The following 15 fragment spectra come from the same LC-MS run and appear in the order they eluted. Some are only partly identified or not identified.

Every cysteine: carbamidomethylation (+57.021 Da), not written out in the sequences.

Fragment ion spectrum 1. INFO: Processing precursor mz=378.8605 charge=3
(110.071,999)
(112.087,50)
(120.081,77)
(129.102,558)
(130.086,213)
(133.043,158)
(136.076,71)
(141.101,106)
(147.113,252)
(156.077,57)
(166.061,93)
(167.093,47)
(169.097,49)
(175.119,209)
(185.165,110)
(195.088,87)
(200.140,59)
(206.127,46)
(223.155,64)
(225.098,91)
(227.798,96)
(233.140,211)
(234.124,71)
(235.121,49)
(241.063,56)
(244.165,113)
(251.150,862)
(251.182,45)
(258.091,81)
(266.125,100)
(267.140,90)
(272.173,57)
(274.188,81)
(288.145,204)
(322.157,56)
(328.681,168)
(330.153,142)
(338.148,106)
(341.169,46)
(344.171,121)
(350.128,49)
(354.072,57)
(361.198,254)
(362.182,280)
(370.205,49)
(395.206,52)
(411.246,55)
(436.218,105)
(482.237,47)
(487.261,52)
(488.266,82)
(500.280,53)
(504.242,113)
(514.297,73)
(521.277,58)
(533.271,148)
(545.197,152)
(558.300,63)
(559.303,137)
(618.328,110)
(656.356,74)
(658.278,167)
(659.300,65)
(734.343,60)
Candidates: unassigned

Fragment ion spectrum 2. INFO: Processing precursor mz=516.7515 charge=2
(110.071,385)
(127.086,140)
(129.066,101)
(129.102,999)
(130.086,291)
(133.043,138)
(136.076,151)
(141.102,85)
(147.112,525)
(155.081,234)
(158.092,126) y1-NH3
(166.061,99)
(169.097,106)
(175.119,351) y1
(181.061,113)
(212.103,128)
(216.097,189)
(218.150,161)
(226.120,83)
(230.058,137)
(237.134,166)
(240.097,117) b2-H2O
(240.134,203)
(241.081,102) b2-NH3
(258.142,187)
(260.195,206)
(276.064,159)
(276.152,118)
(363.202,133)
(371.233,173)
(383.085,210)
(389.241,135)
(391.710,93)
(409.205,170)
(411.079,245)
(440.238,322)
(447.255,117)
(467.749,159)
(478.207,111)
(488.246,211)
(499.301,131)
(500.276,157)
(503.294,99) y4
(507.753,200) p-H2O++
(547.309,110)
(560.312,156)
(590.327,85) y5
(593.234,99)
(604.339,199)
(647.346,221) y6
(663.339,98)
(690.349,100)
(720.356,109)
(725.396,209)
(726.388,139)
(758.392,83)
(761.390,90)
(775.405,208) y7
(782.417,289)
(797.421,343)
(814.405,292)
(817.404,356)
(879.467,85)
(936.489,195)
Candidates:
1. QEQGSSQIR | 90%

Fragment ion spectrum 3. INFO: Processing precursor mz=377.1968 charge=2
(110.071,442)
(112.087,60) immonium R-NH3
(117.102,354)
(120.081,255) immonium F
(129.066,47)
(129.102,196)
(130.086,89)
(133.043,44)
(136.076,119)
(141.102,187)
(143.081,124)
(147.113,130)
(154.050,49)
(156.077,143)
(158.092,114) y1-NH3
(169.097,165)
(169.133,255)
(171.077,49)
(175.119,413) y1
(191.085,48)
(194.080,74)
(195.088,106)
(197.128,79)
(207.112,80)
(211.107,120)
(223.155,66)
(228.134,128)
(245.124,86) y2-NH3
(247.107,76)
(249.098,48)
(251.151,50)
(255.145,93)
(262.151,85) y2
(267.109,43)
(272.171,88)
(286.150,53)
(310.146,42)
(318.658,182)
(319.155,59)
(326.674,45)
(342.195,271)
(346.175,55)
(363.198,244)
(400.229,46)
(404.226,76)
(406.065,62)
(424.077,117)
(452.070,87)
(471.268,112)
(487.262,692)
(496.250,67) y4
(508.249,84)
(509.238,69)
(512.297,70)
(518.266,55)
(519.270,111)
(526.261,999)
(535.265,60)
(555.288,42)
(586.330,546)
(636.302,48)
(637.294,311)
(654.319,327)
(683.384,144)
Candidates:
1. SGLSFSR | 90%
Looks chimeric with: APVSQPR, charge 2, m/z 377.71; its peaks: b2 (169.097), y2 (272.171), y3 (400.229), y4 (487.262), y5 (586.330), y6 (683.384)

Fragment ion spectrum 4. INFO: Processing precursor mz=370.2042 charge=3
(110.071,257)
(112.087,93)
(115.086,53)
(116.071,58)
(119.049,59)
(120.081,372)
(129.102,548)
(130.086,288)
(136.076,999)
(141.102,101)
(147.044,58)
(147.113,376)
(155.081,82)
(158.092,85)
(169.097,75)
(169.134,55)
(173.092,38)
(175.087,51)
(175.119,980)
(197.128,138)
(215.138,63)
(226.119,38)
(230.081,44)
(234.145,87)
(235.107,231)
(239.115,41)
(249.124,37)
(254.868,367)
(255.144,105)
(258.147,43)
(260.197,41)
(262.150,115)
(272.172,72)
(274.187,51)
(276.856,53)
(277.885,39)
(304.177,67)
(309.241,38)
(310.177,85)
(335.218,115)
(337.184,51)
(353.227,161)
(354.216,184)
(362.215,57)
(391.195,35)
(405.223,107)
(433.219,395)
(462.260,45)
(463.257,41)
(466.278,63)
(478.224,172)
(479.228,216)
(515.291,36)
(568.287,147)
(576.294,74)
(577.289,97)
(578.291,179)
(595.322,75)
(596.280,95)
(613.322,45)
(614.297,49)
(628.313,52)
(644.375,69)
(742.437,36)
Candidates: none found

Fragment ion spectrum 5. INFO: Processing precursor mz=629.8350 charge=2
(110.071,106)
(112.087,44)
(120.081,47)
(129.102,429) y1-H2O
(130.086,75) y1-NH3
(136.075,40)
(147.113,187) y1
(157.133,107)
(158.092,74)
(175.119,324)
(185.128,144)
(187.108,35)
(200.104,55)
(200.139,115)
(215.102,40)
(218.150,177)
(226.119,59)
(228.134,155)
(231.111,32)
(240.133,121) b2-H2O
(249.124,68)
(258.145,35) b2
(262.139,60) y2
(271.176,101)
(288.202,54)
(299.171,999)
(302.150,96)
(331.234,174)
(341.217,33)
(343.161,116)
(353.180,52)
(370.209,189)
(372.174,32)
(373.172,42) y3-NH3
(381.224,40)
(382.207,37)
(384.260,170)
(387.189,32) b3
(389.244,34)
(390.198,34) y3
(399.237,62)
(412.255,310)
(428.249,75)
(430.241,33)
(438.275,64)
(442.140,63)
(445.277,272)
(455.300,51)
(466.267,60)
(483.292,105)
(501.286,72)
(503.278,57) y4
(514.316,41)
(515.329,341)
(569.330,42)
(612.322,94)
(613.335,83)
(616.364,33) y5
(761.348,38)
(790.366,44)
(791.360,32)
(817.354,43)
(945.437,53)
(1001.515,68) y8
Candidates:
1. EKEQQLLQDK | 90%

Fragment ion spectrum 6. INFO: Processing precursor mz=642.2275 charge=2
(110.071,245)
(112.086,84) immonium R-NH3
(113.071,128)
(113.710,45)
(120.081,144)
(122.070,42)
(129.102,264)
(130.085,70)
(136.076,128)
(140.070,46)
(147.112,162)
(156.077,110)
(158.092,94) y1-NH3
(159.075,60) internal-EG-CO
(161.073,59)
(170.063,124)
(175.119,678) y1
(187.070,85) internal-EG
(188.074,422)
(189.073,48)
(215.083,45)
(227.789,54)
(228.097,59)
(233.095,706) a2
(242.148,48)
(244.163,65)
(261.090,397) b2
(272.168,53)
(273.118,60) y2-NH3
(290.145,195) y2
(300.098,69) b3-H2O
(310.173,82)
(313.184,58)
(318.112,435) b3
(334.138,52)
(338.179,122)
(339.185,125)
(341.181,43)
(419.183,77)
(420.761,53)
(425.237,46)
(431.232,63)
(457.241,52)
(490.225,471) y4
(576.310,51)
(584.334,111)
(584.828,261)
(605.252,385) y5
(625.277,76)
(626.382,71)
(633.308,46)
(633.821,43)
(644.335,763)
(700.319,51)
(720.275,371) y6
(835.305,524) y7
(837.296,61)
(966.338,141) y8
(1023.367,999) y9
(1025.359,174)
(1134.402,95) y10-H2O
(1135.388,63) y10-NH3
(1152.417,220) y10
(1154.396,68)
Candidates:
1. MEGMDDDAEDR | 99%

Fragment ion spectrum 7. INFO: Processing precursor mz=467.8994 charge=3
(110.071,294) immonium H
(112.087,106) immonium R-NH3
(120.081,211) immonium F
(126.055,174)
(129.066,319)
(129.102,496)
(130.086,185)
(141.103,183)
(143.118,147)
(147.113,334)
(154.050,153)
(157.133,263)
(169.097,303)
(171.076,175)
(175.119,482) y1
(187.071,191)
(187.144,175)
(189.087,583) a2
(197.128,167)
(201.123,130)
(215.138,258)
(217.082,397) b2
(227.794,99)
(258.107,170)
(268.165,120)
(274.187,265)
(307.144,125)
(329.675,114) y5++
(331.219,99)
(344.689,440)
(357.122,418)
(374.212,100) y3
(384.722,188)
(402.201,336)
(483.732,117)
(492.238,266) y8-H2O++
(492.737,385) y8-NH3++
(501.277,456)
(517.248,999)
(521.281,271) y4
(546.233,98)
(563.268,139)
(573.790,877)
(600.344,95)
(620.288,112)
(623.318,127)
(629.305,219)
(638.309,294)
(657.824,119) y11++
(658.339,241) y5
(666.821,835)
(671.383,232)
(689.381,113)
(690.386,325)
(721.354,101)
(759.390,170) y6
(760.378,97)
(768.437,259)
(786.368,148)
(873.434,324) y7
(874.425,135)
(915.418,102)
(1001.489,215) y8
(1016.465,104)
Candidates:
1. SEAIQNTHFQAR | 99%

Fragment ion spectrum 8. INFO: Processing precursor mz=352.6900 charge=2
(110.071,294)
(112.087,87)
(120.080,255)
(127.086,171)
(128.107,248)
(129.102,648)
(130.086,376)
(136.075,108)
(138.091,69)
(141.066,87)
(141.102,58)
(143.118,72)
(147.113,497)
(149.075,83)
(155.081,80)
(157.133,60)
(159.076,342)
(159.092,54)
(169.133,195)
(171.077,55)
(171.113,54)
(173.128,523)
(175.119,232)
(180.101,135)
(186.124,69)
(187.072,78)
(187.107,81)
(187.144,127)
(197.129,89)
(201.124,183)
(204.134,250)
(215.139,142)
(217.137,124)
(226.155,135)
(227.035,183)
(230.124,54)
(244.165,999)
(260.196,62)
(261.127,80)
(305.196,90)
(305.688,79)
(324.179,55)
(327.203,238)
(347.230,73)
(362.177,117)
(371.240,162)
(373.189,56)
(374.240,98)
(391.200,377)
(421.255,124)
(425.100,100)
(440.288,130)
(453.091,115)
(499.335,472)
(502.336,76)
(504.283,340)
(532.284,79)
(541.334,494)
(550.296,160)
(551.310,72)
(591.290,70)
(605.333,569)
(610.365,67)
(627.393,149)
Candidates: no peptide assigned

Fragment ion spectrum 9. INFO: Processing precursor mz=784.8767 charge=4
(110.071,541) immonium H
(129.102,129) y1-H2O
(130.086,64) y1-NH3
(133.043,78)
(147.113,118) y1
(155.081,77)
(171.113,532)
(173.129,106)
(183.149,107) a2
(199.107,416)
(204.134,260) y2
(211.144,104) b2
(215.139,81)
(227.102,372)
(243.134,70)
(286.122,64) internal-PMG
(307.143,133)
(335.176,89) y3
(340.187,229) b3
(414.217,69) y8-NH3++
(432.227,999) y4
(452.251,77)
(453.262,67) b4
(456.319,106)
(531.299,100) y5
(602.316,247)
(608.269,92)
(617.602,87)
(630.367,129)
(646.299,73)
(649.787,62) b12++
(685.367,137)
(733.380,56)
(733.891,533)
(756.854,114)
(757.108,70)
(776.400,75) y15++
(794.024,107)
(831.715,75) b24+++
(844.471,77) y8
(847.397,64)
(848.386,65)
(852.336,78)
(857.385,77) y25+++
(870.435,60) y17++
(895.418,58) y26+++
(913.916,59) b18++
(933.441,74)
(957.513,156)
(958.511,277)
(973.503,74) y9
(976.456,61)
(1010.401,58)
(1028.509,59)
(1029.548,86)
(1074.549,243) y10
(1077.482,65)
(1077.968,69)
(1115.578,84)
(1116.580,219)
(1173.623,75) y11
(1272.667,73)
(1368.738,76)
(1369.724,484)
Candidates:
1. IPEINSSDM(ox)SAHVTSPSGHVTEAEIVPMGK | 99%
Looks chimeric with: TPPGVSAPTEPLLCK, charge 2, m/z 783.91; its peaks: b2 (199.107), y2 (307.143), b5 (452.251), y5 (630.367), y8 (957.513), y10 (1115.578)

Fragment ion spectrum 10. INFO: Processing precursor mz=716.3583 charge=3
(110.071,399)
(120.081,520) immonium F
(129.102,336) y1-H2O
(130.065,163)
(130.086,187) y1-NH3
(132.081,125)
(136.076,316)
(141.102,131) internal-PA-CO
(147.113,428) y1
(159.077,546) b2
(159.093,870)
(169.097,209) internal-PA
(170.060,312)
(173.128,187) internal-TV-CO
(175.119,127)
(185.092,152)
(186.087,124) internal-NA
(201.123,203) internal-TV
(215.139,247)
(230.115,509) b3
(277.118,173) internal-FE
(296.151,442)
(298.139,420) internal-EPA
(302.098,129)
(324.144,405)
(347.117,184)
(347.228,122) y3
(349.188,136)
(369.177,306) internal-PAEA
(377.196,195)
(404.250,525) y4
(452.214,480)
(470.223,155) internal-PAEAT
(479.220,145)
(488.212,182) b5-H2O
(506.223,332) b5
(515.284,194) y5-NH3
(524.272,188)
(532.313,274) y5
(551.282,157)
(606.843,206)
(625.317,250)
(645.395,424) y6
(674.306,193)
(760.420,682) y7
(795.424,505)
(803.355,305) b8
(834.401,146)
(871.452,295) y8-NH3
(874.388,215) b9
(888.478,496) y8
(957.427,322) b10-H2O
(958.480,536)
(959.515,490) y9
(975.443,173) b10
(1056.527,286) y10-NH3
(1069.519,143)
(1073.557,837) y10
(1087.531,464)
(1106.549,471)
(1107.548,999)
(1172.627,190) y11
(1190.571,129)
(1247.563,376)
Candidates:
1. TGAFEPAEATVNAQDLQGSLK | 99%
Looks chimeric with: WCEYGLTFTEK, charge 2, m/z 717.32; its peaks: b2 (347.117), y4 (524.272), y5 (625.317), y7 (795.424), y9 (1087.531), y10 (1247.563)

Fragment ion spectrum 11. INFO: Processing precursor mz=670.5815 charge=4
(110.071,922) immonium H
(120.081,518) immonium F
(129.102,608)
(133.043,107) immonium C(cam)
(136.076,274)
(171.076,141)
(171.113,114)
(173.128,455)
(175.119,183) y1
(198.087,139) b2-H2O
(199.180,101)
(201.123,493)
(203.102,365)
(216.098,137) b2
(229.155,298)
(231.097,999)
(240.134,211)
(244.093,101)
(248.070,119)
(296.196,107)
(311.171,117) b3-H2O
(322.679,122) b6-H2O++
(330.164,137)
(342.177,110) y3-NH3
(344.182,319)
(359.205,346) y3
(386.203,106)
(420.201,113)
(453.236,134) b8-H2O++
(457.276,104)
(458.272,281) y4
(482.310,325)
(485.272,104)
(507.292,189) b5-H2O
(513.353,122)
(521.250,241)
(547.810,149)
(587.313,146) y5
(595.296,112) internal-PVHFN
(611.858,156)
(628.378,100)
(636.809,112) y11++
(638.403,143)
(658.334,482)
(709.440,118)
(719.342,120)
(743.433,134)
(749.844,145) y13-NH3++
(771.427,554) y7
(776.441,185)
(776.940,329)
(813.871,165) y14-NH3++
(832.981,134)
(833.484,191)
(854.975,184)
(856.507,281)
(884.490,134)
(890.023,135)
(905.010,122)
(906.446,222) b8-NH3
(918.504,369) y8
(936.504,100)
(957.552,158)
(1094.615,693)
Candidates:
1. QSLPVHFNIQQDCGHFLAEVPSR | 90%
Looks chimeric with: LGGSAVISLEGKPL, charge 2, m/z 670.89; its peaks: b2 (171.113), y2 (229.155), b5 (386.203), b6 (485.272), y7 (743.433), y8 (856.507)

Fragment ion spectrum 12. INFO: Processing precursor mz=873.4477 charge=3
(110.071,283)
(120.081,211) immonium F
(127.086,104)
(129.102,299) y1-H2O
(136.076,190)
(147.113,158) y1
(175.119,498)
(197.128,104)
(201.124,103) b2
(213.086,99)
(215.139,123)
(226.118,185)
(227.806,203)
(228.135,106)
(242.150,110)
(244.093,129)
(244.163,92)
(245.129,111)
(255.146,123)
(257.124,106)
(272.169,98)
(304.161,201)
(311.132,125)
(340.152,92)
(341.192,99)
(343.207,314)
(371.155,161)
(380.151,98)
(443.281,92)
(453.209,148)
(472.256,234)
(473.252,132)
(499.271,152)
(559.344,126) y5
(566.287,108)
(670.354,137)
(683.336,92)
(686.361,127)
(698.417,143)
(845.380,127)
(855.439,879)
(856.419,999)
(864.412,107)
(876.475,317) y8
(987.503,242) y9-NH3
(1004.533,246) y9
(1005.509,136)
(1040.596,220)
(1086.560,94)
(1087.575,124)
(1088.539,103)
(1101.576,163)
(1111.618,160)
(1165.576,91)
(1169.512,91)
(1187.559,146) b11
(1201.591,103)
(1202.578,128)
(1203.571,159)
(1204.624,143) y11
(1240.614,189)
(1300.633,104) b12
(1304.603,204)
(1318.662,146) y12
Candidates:
1. LSGPQAFDKNEINSIQSTEGLLEK | 90%

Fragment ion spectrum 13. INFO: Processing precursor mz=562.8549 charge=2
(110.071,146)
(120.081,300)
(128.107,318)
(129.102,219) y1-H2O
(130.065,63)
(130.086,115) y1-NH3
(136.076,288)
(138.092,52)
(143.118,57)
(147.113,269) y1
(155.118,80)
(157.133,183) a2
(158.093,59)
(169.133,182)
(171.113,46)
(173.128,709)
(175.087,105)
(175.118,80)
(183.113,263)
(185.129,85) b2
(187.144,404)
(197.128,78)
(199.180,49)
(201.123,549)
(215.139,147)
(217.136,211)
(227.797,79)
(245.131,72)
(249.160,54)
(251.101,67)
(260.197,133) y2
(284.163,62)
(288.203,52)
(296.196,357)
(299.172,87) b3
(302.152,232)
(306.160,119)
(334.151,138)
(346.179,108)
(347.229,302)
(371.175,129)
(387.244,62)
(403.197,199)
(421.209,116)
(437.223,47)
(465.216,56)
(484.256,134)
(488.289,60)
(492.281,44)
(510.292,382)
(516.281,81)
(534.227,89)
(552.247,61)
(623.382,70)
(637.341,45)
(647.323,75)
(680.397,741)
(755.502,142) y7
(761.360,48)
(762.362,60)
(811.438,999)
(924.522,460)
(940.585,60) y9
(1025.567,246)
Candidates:
1. ALNAPVLSVLK | 90%

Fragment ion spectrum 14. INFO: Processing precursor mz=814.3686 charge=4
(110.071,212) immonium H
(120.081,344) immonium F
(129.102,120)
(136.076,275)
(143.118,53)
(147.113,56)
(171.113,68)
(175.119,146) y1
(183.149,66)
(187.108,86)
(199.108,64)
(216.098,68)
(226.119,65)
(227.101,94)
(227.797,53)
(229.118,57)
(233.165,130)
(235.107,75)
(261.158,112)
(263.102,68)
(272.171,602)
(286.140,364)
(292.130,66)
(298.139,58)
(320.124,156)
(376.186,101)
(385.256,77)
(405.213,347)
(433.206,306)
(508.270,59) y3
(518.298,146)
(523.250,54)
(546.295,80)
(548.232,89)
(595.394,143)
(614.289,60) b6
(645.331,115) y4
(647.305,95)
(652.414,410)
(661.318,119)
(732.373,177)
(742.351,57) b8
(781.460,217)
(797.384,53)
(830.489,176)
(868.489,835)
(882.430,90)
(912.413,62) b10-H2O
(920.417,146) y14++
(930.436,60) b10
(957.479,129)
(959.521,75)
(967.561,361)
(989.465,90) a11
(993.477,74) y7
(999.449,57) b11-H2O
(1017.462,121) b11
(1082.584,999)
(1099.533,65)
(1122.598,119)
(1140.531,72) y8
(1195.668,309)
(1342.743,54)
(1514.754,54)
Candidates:
1. SASRPDAGTSSPEATPLDQDMFNSFHFWR | 90%
Looks chimeric with: IGDFIDVSEGPLIPR, charge 2, m/z 814.44; its peaks: b2 (171.113), y2 (272.171), b3 (286.140), y3 (385.256), b5 (546.295), y5 (595.394), y6 (652.414), b6 (661.318), y7 (781.460), y8 (868.489), y9 (967.561), y10 (1082.584), y11 (1195.668), y12 (1342.743)

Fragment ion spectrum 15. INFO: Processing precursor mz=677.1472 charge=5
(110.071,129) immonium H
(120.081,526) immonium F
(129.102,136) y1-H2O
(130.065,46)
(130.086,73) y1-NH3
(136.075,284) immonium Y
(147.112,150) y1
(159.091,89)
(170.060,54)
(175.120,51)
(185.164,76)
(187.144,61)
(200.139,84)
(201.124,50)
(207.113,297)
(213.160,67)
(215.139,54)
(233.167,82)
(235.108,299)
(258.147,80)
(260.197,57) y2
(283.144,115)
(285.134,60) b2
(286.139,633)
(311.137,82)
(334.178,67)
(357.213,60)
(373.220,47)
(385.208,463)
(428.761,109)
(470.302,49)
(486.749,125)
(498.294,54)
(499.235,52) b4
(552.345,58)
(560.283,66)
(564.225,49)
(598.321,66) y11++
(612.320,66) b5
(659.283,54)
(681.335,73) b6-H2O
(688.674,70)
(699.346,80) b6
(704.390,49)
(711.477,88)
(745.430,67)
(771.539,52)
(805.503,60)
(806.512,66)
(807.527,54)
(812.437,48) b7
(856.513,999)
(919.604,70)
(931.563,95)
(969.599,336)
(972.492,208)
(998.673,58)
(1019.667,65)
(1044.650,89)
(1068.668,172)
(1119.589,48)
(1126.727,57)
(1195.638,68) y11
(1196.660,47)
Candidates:
1. FHVDISLTQFIQEYSHLQPGDHLTDVTLK | 90%

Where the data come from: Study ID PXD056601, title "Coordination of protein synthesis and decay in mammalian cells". The biological source of the sample is Mus musculus. For digestion, trypsin was used. MS2 spectra: HCD, acquired on Orbitrap Exploris 480.